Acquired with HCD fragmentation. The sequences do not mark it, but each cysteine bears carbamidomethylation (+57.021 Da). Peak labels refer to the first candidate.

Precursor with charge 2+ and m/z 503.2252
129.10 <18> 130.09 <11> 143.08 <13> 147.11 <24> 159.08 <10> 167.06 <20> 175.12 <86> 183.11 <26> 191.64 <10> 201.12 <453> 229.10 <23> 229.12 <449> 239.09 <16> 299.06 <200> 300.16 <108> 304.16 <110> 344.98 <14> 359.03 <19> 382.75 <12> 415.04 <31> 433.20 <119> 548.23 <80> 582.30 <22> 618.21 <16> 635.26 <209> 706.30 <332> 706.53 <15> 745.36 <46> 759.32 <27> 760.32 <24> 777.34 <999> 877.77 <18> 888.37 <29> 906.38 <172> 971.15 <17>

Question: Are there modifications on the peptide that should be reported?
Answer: None to report.

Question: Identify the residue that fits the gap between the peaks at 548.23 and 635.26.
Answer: The gap is 87.03, which matches serine (S), residue mass 87.03.

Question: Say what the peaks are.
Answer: 143.08 -> int(AA), 159.08 -> int(AS), 175.12 -> y1, 201.12 -> a2, 229.12 -> b2, 300.16 -> b3, 304.16 -> y2, 433.20 -> y3, 548.23 -> y4, 635.26 -> y5, 706.30 -> y6, 759.32 -> y7-H2O, 760.32 -> y7-NH3, 777.34 -> y7, 888.37 -> y8-H2O, 906.38 -> y8

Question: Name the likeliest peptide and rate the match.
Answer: VEAASDEER (prob. 99%)

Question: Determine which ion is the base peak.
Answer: The identity of the m/z 777.34 peak is y7: the last 7 residues (AASDEER), charge 1+.

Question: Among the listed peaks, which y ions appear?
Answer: y1, y2, y3, y4, y5, y6, y7 and y8.

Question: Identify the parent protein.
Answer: Histone PARylation factor 1 (HPF1, Q9NWY4), residues 256 to 264.